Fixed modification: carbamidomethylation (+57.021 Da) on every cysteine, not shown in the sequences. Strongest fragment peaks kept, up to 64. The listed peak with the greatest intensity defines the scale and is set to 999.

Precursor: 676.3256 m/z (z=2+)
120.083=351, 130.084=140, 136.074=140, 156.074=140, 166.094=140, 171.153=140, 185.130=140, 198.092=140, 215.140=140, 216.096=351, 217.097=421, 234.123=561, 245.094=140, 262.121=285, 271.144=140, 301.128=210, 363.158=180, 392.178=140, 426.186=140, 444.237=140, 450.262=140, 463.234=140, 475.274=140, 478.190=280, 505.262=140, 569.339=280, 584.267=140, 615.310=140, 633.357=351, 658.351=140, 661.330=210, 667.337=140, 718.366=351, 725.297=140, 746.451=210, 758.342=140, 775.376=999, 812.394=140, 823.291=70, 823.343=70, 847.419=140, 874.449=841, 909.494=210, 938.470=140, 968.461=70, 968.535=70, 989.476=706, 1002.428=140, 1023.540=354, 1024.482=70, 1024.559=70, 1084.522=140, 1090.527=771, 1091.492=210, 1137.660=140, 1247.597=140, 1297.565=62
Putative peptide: NFTDVGGGVLGCR - 0.99
Molecular formula: C56H90N18O19S | Bonds covered: 7 of 12 | From protein: Protein argonaute 4-like (LOC101514212, A0A1S2XLL1) | Location: 239-251
Assignments:
* 120.083 = F immonium
* 234.123 = a2
* 245.094 = b2-NH3
* 262.121 = b2
* 392.178 = y3
* 478.190 = b4
* 505.262 = y4
* 718.366 = y7
* 775.376 = y8
* 874.449 = y9
* 989.476 = y10
* 1090.527 = y11

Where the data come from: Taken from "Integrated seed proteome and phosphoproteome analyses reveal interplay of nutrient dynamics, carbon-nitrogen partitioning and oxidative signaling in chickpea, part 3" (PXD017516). Taxon: Cicer arietinum. Proteolysis: trypsin. Instrument = TripleTOF 6600.